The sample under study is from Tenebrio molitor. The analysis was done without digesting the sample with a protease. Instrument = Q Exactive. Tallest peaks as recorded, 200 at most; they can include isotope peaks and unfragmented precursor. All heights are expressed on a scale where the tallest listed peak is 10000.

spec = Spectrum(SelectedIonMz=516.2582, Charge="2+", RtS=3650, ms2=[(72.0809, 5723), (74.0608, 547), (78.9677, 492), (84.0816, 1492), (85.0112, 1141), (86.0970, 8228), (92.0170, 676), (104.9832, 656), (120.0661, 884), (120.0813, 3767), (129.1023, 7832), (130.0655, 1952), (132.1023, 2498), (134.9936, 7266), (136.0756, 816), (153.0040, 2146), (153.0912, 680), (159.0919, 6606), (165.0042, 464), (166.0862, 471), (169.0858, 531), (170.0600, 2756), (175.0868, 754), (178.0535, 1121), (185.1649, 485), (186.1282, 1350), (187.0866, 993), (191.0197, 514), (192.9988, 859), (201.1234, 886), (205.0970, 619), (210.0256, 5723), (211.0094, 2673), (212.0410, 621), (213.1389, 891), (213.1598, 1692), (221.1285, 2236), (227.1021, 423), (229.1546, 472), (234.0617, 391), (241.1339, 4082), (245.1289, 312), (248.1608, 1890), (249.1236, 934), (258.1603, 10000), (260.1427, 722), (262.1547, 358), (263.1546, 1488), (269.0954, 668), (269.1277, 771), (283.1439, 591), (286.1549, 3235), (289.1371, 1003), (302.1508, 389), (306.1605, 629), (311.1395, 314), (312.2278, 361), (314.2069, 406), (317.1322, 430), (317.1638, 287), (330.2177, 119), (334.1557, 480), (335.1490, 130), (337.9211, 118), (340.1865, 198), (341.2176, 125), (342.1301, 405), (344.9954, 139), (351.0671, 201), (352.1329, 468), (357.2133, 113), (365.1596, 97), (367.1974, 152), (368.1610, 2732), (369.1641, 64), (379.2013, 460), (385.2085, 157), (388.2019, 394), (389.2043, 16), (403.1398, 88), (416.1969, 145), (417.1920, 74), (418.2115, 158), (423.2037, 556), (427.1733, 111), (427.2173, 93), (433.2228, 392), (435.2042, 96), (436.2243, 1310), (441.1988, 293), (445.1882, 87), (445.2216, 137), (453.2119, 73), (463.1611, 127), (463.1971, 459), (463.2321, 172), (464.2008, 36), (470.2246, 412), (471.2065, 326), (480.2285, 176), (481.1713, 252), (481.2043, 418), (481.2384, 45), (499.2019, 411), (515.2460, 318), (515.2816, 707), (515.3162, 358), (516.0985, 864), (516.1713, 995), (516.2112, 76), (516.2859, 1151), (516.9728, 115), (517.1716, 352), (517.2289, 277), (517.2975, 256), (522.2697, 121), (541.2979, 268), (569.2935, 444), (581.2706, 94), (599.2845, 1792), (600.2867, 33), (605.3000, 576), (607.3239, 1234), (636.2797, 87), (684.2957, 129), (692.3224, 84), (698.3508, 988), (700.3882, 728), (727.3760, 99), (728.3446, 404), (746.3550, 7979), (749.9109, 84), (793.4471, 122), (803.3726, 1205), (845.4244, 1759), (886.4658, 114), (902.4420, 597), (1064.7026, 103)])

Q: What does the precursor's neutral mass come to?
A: Computed: 1030.502 Da. Method: (m/z − 1.00728) × 2.

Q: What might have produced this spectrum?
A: WVFYGMKT
Certainty: 99%

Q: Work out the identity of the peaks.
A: 72.0809 imm(V), 74.0608 imm(T), 84.0816 imm(K-NH3), 120.0661 y(1), 120.0813 imm(F), 136.0756 imm(Y), 159.0919 imm(W), 248.1608 y(2), 258.1603 a(2), 286.1549 b(2), 317.1638 int. GMK, 352.1329 int. YGM, 368.1610 int. FYG, 369.1641 int. FYG isotope, 379.2013 y(3), 418.2115 y(4)-H2O, 433.2228 b(3), 436.2243 y(4), 480.2285 int. YGMK, 499.2019 int. FYGM, 581.2706 y(5)-H2O, 599.2845 y(5), 600.2867 y(5) isotope, 728.3446 y(6)-H2O, 746.3550 y(6), 845.4244 y(7)

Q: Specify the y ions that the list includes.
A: y1, y2, y3, y4, y5, y6 and y7.

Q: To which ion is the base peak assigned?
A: Ion: a(2). m/z: 258.1603. Corresponds to the first 2 residues (WV), charge 1+, minus CO.